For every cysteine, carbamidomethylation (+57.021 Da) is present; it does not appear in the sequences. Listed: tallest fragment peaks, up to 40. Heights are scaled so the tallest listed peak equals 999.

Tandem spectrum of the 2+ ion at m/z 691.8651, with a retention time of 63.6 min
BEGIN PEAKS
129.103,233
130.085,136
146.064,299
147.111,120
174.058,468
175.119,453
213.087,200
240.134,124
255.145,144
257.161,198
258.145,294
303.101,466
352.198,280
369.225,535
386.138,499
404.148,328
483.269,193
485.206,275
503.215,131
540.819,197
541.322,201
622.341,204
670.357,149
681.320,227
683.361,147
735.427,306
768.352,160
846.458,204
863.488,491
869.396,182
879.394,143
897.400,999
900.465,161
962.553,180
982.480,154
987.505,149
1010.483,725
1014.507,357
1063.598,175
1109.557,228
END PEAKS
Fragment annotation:
mz,ion
369.225,y3
386.138,b3-H2O
863.488,y7-NH3
174.058,b1
303.101,b2
175.119,y1
1014.507,b8
404.148,b3
735.427,y6-NH3
146.064,a1
352.198,y3-NH3
485.206,b4-H2O
622.341,y5-NH3
541.322,y9++ isotope
540.819,y9++
483.269,y4
962.553,y8-NH3
1063.598,y9-NH3
900.465,b7
255.145,y2-NH3
503.215,b4
Candidate sequences:
1) [+42.0106]-METVQLRNPPR - 0.99
Modified residues: acetylation on the N-terminus; Chemical formula: C58H99N19O18S; Explained intensity: 57%; Bonds covered: 7 of 10; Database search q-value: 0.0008; Observed mass: 1381.716 Da; Order not fixed by the main ion series: Q5-R7

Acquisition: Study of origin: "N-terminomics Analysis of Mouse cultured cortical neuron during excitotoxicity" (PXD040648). The sample is from Mus musculus. Sample details: strain: C57BL/6; material: primary cortical neurons (embryonic, 7 days in vitro); medium: neurobasal medium with B27; extract: N-terminal peptide enrichment (TAILS); fraction: fraction 1. The protease here was trypsin. Recorded with HCD fragmentation (instrument: LTQ Orbitrap).